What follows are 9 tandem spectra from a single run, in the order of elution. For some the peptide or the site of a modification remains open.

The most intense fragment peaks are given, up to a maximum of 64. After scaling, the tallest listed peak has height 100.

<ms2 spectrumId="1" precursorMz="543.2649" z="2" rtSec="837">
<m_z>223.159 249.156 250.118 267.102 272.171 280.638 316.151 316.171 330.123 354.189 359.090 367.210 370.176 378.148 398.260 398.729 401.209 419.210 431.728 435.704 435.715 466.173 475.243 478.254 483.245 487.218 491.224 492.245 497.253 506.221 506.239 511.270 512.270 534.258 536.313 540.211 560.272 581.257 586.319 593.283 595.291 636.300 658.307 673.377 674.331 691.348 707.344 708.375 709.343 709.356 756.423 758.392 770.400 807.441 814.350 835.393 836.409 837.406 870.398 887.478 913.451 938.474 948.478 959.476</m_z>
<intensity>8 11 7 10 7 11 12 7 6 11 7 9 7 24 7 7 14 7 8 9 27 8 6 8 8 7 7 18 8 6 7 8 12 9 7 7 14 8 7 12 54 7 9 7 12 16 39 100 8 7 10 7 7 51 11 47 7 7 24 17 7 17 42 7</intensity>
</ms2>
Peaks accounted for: y2 +PR (272.171); y3 +E (401.209); y5 +GH (595.291); y6 +L (708.375); y7 +V (807.441); y8 +M (938.474); b3 +M(ox)MV (378.148); b4 +L (491.224); b7 +GHE (814.350); y6-NH3 (691.348); parent-H2O 2+ (534.258)
ID: M(ox)MVLGHEPR - probable, 95%
Share of listed intensity explained: 34%
Protein: 26S proteasome non-ATPase regulatory subunit 14 (PSMD14, O00487)
Organism: Homo sapiens
Neutral mass: 1084.515 Da
Termini: one end was not made by the enzyme

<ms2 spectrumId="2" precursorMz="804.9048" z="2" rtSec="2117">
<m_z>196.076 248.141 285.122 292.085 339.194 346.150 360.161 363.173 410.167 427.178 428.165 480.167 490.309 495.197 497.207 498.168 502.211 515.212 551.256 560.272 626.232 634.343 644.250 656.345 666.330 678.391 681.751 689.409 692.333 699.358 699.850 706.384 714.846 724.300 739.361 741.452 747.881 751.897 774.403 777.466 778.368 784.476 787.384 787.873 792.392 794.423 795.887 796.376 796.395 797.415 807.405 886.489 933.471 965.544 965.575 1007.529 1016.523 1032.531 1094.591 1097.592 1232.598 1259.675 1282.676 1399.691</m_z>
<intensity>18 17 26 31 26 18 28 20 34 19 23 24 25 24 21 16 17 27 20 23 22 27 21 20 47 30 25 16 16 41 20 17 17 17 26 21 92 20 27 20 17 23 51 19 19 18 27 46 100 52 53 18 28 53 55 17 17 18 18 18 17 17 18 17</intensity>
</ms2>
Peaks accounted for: y4 (490.309); y8 (965.575); y9 +E (1094.591); y11 +TS (1282.676); y12 2+ +N(deam) (699.358); y13 2+ +P (747.881); b5 (515.212); b6 +E (644.250); b11 (1232.598); b12 2+ +V (666.330); y13-NH3 2+ (739.361); b4-H2O (410.167); b5-H2O (497.207); b6-H2O (626.232); b9-NH3 2+ (495.197); b10-H2O 2+ (551.256); parent-H2O 2+ (795.887); parent-NH3 2+ (796.395)
ID: NPN(deam)TSEPQHLLVMK - confident, 98%
Share of listed intensity explained: 37%
Protein: Sodium/potassium-transporting ATPase subunit alpha-1 (ATP1A1, P05023)
Organism: Homo sapiens
Neutral mass: 1607.795 Da

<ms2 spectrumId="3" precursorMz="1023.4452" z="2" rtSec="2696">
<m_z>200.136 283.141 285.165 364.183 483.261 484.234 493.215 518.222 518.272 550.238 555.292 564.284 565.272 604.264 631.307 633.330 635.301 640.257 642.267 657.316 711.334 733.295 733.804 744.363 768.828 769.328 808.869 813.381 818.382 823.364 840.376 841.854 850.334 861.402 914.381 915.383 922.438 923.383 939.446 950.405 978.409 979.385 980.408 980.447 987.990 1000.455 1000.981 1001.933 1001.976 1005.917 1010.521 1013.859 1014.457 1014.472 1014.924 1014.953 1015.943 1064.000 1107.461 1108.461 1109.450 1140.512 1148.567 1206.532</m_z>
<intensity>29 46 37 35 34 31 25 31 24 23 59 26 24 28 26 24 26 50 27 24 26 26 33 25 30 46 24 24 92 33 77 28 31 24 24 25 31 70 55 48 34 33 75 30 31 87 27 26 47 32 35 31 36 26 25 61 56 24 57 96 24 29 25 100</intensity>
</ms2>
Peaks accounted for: y4 (518.272); y7 +EGN (818.382); y8 +C(cam) (978.409); y9 +Q(deam) (1107.461); y10 +V (1206.532); y14 2+ (841.854); y15 2+ +Y (923.383); b3 +TVY (364.183); b6 +FAE (711.334); b7 +E (840.376); b8 +V (939.446); b16 2+ (950.405); y15-H2O 2+ (914.381); b5-H2O (564.284); parent-H2O 2+ (1014.457); parent-NH3 2+ (1014.924); parent-H2O 2+ isotope (1014.953)
ID: TVYFAEEVQ(deam)C(cam)EGNSFHK - probable, 85% / TVYFAEEVQC(cam)EGN(deam)SFHK - unlikely, 15%
The peaks do not settle the modification site.
Share of listed intensity explained: 33%
Protein: Cysteine and glycine-rich protein 1 (CSRP1, P21291)
Organism: Homo sapiens
Neutral mass: 2044.876 Da

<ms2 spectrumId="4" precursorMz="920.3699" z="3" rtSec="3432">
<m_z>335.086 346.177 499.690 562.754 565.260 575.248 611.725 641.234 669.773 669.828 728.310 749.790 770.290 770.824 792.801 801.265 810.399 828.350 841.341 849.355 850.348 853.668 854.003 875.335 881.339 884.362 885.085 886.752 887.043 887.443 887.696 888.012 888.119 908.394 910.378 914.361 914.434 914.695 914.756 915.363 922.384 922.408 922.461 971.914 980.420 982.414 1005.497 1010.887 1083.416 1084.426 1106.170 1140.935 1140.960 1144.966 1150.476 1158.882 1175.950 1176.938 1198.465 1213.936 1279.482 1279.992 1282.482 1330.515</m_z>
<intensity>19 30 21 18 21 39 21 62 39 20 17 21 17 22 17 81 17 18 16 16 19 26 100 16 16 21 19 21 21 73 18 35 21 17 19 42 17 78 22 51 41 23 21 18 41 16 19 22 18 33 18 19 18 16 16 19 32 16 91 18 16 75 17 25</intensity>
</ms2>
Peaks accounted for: -
ID: none found
Neutral mass: 2758.088 Da

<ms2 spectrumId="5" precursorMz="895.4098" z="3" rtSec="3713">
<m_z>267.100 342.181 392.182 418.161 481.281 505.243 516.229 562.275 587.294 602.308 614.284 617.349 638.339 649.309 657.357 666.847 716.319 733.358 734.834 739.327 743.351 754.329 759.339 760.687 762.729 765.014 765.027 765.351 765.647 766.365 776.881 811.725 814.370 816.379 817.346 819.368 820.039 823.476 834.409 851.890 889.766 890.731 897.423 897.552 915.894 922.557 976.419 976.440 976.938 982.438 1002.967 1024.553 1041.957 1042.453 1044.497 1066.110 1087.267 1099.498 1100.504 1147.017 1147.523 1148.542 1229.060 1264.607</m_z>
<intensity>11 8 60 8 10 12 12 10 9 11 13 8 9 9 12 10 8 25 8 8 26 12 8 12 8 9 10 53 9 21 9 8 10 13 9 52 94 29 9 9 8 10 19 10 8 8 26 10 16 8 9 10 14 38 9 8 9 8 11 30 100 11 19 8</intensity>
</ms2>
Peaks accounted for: y12 2+ (743.351); y16 2+ (976.440); y17 2+ +M (1041.957); y19 2+ +PI (1147.017); y19 3+ (765.014); y20 3+ +Y (819.368); b3 +VEY (392.182); b5 +PI (602.308); b6 +M (733.358); y12-NH3 2+ (734.834); b16-NH3 2+ (915.894); y16 2+ isotope (976.938)
ID: VEYPIMYSTDPEN(deam)GHIFNC(cam)IQR - unlikely, 30% / VEYPIMYSTDPENGHIFN(deam)C(cam)IQR - unlikely, 5%
The peaks do not settle the modification site.
Neutral mass: 2683.208 Da

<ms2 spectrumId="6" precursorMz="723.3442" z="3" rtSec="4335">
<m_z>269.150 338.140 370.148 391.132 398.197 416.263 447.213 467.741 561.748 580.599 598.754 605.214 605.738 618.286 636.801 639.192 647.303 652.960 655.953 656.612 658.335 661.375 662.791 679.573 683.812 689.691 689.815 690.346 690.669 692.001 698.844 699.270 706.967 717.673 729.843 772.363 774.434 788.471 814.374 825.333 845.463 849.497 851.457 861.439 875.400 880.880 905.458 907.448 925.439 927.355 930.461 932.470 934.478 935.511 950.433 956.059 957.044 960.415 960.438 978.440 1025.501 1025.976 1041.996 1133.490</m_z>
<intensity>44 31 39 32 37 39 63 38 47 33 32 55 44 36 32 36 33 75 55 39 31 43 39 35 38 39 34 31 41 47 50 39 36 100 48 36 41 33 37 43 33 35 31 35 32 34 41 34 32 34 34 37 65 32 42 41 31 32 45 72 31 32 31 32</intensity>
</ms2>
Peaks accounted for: y3 +LQR (416.263); y7 (774.434); y8 +A (845.463); y18 2+ (978.440); b6 (658.335); y13-NH3 2+ (689.815); y19-H2O 2+ (1025.976); parent-NH3 3+ (717.673)
ID: VIESTQDLGNDLAGVMALQR plus a calcium ion in place of two protons (+37.947 Da), site not determined - possible, 40%
Neutral mass: 2167.011 Da

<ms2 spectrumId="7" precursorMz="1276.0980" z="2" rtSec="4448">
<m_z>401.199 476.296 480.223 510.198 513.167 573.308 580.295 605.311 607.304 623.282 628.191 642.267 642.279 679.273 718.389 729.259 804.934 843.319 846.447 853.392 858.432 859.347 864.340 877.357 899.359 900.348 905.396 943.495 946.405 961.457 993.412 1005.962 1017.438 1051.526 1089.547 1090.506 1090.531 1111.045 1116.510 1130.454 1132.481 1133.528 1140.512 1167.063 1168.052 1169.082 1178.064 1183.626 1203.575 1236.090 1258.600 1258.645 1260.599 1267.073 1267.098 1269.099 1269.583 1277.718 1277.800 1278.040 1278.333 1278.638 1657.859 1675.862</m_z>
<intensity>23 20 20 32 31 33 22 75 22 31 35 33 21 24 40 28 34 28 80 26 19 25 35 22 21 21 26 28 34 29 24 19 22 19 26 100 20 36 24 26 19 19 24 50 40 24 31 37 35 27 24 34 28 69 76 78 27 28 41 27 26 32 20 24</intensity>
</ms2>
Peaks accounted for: y5 (605.311); y6 +I (718.389); y7 +Q (846.447); y9 +ED (1090.531); y21 2+ (1167.063); b7 (877.357); b7-H2O (859.347); b9-H2O (1017.438); parent-H2O 2+ (1267.098)
ID: W(diox)NTDNTLGTEIAIEDQIC(cam)QGLK - unlikely, 35%
Neutral mass: 2550.181 Da

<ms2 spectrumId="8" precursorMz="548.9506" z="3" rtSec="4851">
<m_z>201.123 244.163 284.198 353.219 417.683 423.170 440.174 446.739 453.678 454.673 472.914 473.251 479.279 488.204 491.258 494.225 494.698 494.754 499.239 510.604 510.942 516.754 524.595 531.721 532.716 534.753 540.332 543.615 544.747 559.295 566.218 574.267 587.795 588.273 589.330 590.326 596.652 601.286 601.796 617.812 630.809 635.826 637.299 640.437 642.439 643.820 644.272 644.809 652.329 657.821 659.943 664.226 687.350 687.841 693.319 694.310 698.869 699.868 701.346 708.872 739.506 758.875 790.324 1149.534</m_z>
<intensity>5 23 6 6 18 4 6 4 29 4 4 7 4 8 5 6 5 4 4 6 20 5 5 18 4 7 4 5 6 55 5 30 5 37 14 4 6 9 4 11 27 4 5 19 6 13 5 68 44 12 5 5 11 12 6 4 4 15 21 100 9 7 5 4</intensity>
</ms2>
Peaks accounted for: y2 +PK (244.163); y6 (640.437); y7 +V (739.506); y12 2+ (652.329); y13 2+ +L (708.872); y13 3+ (472.914); b5 (566.218); y12-NH3 2+ (643.820); y13-H2O 2+ (699.868); a2 (201.123); internal GLL (284.198); y13 3+ isotope (473.251)
ID: DLLADPQDVGLLLPK with a calcium ion in place of two protons (+37.947 Da); the site is not settled - possible, 40%
Neutral mass: 1643.830 Da

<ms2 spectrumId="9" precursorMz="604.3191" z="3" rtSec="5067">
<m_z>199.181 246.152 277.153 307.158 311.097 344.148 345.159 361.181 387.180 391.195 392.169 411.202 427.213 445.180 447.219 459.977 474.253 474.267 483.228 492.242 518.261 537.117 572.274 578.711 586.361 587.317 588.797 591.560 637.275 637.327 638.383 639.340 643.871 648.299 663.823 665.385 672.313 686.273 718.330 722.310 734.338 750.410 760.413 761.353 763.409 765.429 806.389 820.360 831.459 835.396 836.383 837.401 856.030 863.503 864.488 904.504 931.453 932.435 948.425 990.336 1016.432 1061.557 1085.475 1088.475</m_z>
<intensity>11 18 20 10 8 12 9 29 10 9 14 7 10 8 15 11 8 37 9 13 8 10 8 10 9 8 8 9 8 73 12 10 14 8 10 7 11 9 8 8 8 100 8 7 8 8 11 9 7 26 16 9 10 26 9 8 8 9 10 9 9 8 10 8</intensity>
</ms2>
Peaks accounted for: y2 +AR (246.152); y3 +N(deam) (361.181); y4 +I (474.267); y5 +Y (637.327); y6 +L (750.410); y7 +L (863.503); b2 +LY (277.153); b3 +N (391.195); b4 +T (492.242); b9 (1061.557); b5-H2O (587.317); b8-NH3 (931.453)
ID: LYNTLDDLLLYIN(deam)AR - confident, 99%
Share of listed intensity explained: 41%
Protein: Olfactomedin-4 (OLFM4, Q6UX06)
Organism: Homo sapiens
Neutral mass: 1809.935 Da

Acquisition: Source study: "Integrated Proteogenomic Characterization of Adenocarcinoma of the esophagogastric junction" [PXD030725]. The material is from Homo sapiens. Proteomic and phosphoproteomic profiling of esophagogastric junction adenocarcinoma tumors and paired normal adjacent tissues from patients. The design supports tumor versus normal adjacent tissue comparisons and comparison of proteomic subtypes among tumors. Sample conditions: material: esophagogastric junction tissue. The digesting enzyme was trypsin. Instrument for these spectra: autoflex.